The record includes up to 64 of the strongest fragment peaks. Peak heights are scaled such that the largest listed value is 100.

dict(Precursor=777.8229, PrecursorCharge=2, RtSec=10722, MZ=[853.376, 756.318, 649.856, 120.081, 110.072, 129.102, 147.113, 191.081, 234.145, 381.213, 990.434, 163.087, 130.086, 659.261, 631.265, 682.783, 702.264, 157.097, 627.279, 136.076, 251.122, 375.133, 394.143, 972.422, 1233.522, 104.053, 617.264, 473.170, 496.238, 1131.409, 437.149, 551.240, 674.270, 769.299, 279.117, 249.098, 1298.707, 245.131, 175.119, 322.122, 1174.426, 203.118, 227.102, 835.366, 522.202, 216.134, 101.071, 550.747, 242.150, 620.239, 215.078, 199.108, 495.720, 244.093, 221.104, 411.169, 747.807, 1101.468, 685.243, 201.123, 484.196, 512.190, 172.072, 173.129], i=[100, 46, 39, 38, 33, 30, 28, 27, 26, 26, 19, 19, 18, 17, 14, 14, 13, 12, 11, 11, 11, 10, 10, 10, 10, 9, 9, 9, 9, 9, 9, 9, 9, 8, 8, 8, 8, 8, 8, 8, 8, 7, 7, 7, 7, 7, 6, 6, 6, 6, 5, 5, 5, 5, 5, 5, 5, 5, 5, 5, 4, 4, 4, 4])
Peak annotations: 147.113 [y(1)]; 234.145 [y(2)]; 381.213 [y(3)]; 496.238 [y(4)]; 627.279 [y(5)]; 756.318 [y(6)]; 853.376 [y(7)]; 990.434 [y(8)]; 495.720 [y(8)++]; 1233.522 [y(10)]; 617.264 [y(10)++]; 682.783 [y(11)++]; 191.081 [b(1)]; 322.122 [b(2)]; 437.149 [b(3)]; 702.264 [b(5)]; 1174.426 [b(9)]; 129.102 [y(1)-H2O]; 130.086 [y(1)-NH3]; 216.134 [y(2)-H2O]; 835.366 [y(7)-H2O]; 972.422 [y(8)-H2O]; 1101.468 [y(9)-NH3]; 550.747 [y(9)-H2O++]; 551.240 [y(9)-NH3++]; 674.270 [y(11)-NH3++]; 685.243 [b(5)-NH3]; 163.087 [a(1)]; 199.108 [internal PE-CO]; 227.102 [internal PE]; 244.093 [internal DQ]; 375.133 [internal MDQ]; 394.143 [internal MDF]; 473.170 [internal PEMD]; 512.190 [internal MDQH]; 620.239 [internal PEMDF]; 101.071 [immonium Q]; 104.053 [immonium M]; 110.072 [immonium H]; 120.081 [immonium F]
Peptide call: [Carbamyl]-FMDQHPEMDFSK
Certainty: 0.99
Not ruled out: none in contention
Modified residues: carbamylation on the N-terminus | Elemental formula: C67H95N17O22S2 | Error: +2.2 ppm | Backbone bonds with an ion: 11 of 11 | Source protein: Nuclear migration protein nudC (NUDC, Q9Y266) | Position in protein: 316-327 | Protein's organism: Homo sapiens

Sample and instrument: Organism: Homo sapiens. The sample: material: cell line; strain: SNU119. Proteolysis: trypsin. MS/MS fragmentation: HCD.